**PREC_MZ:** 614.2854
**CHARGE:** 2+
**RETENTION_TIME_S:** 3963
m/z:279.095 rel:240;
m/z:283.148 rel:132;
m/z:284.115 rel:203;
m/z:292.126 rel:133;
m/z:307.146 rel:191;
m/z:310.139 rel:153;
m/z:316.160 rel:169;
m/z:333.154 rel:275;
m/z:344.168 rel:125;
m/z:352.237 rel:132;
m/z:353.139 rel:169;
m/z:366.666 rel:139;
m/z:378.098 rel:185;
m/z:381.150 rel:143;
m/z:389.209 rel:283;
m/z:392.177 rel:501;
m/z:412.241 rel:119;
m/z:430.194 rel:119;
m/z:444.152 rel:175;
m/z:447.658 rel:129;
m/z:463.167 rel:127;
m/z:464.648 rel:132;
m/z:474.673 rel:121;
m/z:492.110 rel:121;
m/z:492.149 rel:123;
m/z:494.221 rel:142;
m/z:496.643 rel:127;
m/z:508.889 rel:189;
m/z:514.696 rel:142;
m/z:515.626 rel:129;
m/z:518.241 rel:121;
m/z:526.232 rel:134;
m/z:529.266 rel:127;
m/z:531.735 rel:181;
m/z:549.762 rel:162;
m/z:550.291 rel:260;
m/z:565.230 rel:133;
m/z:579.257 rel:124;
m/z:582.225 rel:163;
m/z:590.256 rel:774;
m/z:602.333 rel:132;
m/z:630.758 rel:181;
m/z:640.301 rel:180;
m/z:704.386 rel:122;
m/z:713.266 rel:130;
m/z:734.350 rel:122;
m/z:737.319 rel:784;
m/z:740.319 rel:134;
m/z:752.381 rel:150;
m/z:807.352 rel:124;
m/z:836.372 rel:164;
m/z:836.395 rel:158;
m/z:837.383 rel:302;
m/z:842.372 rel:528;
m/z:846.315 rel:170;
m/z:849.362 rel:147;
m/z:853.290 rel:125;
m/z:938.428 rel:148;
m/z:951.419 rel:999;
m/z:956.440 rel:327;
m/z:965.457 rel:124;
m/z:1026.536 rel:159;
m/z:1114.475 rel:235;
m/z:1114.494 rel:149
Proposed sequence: IYDVFPDAC(cam)K, probability 99%
Modified residues: carbamidomethylation on C9
Elemental formula: C56H82N12O17S
Calculated monoisotopic mass: 1226.5642 Da
Precursor mass error: -6.4 ppm
Share of listed intensity explained: 29%
Bond coverage: 6 of 9
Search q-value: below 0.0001
Termini: one end was not made by the enzyme
Peaks accounted for: 951.419 = y8+, 737.319 = y6+, 590.256 = y5+, 392.177 = b3+, 307.146 = y2+, 444.152 = int(PDAC(cam)), 836.395 = y7+, 1114.494 = y9+

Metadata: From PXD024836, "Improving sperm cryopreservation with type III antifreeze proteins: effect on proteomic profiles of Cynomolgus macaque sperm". Conditions of this sample: organism: Macaca fascicularis; material: sperm. Proteolysis: trypsin. Instrument of acquisition: timsTOF Pro.